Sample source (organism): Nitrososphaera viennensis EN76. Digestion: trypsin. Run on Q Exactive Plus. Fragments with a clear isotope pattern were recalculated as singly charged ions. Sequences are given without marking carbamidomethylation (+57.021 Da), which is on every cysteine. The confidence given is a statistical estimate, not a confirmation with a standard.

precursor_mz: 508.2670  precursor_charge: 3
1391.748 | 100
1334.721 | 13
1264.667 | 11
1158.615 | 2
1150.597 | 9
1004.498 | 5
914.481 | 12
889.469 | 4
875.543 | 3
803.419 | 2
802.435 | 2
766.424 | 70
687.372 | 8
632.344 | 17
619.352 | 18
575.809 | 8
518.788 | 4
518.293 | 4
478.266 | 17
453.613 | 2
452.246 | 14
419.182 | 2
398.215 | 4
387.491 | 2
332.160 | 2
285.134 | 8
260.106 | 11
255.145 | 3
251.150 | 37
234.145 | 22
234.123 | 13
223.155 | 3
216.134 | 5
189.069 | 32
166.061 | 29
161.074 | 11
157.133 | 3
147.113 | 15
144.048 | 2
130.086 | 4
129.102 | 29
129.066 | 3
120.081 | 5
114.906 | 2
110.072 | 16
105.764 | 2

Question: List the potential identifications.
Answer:
#1 MGALDCLRKPFSK (prob. 0.99)

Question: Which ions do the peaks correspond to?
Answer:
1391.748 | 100 y12
1334.721 | 13 y11
1264.667 | 11 ?
1158.615 | 2 ?
1150.597 | 9 y9
1004.498 | 5 ?
914.481 | 12 ?
889.469 | 4 ?
875.543 | 3 y7
803.419 | 2 ?
802.435 | 2 ?
766.424 | 70 ?
687.372 | 8 y12-H2O 2+
632.344 | 17 y10 2+
619.352 | 18 ?
575.809 | 8 y9 2+
518.788 | 4 ?
518.293 | 4 y8 2+
478.266 | 17 y4
453.613 | 2 ?
452.246 | 14 ?
419.182 | 2 ?
398.215 | 4 ?
387.491 | 2 ?
332.160 | 2 int(PFS)
285.134 | 8 ?
260.106 | 11 b3
255.145 | 3 ?
251.150 | 37 ?
234.145 | 22 y2
234.123 | 13 ?
223.155 | 3 ?
216.134 | 5 y2-H2O
189.069 | 32 b2
166.061 | 29 ?
161.074 | 11 a2
157.133 | 3 ?
147.113 | 15 y1
144.048 | 2 ?
130.086 | 4 y1-NH3
129.102 | 29 y1-H2O
129.066 | 3 int(GA)
120.081 | 5 Imm-F
114.906 | 2 ?
110.072 | 16 ?
105.764 | 2 ?

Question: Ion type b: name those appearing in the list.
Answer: b2 and b3.

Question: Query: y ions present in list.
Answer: y1, y2, y4, y7, y8, y9, y10, y11 and y12.

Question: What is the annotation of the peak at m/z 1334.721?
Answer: That peak, m/z 1334.721, is y11: the last 11 residues (ALDCLRKPFSK), charge 1+.

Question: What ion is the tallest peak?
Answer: mz=1391.748; ion=y12; description=the last 12 residues (GALDCLRKPFSK), charge 1+